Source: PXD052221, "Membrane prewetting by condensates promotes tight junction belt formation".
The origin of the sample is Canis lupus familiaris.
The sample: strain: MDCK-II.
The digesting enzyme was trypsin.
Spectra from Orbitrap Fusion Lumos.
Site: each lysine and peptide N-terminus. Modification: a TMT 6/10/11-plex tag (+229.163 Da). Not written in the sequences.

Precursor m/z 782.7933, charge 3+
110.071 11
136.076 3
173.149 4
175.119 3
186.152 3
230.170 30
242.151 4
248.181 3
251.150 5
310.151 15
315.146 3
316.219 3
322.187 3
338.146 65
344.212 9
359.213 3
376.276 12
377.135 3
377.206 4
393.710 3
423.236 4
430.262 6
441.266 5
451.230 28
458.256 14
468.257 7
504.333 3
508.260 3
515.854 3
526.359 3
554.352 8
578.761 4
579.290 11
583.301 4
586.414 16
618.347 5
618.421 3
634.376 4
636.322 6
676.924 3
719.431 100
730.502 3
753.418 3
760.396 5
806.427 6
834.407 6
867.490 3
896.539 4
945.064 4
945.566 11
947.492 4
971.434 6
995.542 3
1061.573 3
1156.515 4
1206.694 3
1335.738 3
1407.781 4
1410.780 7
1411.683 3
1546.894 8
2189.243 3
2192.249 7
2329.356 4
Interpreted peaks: y1 at 376.28; y3 at 586.41; y5++ at 515.85; y12++ at 896.54; y13++ at 945.06; b1 at 344.21; b2 at 458.26; b5 at 753.42; b7 at 995.54; a1 at 316.22; a2 at 430.26; imm Y at 136.08; whole tag at 230.17
Proposed peptides: {"NNPPTLEGTYSKPLK": 0.90}
Modified residues: only the fixed ones | Backbone bonds with an ion: 8 of 14 | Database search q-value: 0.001 | Protein's organism: Canis lupus | Neutral mass: 2345.358 Da